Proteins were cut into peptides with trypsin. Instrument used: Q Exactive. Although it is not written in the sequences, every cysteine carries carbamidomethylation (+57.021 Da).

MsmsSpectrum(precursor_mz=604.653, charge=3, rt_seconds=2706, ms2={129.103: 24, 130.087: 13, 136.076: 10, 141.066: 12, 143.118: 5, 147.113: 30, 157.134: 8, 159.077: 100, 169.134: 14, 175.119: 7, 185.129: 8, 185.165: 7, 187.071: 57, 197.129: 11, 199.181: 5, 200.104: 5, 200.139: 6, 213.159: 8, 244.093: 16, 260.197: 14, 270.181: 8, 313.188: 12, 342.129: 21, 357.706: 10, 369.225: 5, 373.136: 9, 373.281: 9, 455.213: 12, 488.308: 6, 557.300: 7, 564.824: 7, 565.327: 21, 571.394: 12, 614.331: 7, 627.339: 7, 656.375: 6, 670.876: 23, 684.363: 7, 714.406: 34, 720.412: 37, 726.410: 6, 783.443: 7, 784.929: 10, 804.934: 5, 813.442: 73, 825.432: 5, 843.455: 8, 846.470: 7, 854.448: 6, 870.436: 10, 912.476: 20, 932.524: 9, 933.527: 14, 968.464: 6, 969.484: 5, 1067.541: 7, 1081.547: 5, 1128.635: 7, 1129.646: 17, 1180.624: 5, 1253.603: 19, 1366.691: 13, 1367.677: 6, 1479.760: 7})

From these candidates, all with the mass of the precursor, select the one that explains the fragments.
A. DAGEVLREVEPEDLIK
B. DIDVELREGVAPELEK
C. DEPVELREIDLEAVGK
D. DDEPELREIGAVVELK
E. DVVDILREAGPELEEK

The peptide is DAGEVLREVEPEDLIK (A). b and y ion matches: 16 for A, 1 for B, 4 for C, 3 for D and 1 for E.

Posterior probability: 99%
What each peak is: 129.103 (y1-H2O), 130.087 (y1-NH3), 147.113 (y1), 159.077 (a2), 185.165 (int. VL-CO), 187.071 (b2), 213.159 (int. VL), 244.093 (b3), 260.197 (y2), 342.129 (int. PED), 357.706 (y6++), 373.136 (b4), 373.281 (y3), 455.213 (int. EVEP), 488.308 (y4), 614.331 (y10++), 670.876 (y11++), 714.406 (y6), 720.412 (y12++), 784.929 (y13++), 804.934 (y14-NH3++), 813.442 (y14++), 825.432 (y7-H2O), 843.455 (y7), 870.436 (b8)